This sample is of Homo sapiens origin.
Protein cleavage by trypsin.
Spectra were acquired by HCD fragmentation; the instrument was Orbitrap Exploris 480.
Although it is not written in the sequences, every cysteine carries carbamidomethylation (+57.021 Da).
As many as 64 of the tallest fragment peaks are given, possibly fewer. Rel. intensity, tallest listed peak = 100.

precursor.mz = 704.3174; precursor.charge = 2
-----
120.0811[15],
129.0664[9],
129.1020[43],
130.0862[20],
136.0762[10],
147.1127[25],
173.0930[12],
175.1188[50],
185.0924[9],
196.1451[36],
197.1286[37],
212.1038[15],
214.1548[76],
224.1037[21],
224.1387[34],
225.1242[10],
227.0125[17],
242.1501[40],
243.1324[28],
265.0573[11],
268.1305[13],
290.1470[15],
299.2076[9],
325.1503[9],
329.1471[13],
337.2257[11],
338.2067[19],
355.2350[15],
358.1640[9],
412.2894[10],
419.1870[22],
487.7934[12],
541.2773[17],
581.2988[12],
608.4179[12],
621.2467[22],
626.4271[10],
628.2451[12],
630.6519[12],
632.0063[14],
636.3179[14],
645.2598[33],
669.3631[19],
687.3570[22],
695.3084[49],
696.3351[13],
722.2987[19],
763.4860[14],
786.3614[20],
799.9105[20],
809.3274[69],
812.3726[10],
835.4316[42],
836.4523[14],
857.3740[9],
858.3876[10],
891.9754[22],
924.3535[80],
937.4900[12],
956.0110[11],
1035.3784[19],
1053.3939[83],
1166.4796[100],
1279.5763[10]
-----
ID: QLLEDSTSDEDR - 99%
Error: +2.9 ppm
Share of listed intensity explained: 52%
Source protein: Retinitis pigmentosa 9 protein (RP9, Q8TA86)
Protein's organism: Homo sapiens
Residues whose order the peaks leave open: S8-D9
Matched peaks:
175.1188 → y1
214.1548 → a2
224.1387 → b2-18
225.1242 → b2-17
242.1501 → b2
243.1324 → int. LE
290.1470 → y2
337.2257 → b3-18
338.2067 → b3-17
355.2350 → b3
419.1870 → y3
581.2988 → b5-18
621.2467 → y5
695.3084 → parent-18(2+)
722.2987 → y6
809.3274 → y7
924.3535 → y8
1035.3784 → y9-18
1053.3939 → y9
1166.4796 → y10
1279.5763 → y11